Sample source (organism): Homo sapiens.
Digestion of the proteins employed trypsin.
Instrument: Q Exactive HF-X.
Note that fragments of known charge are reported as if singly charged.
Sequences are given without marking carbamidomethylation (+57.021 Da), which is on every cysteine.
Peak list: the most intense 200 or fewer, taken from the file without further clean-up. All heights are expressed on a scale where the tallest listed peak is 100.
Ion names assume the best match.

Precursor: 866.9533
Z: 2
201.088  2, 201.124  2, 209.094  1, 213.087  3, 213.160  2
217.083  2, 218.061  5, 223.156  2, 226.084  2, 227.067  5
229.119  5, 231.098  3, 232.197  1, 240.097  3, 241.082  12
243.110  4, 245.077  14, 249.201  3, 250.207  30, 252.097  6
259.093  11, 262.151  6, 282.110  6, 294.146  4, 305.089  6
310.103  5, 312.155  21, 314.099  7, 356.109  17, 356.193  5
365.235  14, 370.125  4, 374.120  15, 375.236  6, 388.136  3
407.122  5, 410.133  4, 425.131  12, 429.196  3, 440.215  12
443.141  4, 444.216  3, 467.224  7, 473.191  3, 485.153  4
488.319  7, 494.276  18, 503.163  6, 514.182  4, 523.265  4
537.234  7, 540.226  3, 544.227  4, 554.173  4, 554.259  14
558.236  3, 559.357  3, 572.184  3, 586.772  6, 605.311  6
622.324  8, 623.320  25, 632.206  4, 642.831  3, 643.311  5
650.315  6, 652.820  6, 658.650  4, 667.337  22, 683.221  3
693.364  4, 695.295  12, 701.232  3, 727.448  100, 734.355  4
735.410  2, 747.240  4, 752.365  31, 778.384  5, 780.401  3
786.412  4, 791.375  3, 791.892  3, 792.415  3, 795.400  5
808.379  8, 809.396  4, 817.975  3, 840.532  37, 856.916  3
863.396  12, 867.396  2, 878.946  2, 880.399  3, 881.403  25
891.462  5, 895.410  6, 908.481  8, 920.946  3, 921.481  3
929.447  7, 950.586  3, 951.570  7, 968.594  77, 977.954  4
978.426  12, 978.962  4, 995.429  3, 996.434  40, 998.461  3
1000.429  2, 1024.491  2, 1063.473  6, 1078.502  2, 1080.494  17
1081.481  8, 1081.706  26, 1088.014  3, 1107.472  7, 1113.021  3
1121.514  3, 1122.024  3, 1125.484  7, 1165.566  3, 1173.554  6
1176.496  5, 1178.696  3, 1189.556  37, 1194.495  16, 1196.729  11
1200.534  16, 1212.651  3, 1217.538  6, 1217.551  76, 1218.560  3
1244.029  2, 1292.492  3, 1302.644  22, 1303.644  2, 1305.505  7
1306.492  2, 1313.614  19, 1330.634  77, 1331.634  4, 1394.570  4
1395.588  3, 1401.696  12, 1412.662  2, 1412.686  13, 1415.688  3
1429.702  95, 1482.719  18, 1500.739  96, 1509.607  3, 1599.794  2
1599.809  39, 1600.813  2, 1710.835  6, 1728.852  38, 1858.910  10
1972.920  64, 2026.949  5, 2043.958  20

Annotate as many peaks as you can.
y2 262.151, y3 375.236, y4 488.319, y5 559.357, y7 727.448, y8 840.532, y9 968.594, b3 410.133, y9-H2O 950.586, y9-NH3 951.570, y11-NH3 1178.696, b3-H3PO4 312.155, b4-H3PO4 440.215, b5-H3PO4 554.259, b6-H3PO4 667.337, b7-H3PO4 795.400, b8-H3PO4 908.481, int. QNI 356.193

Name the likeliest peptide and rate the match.
S[Phospho]LEQNIQLPAALLSR, probability 0.99

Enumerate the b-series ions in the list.
b3.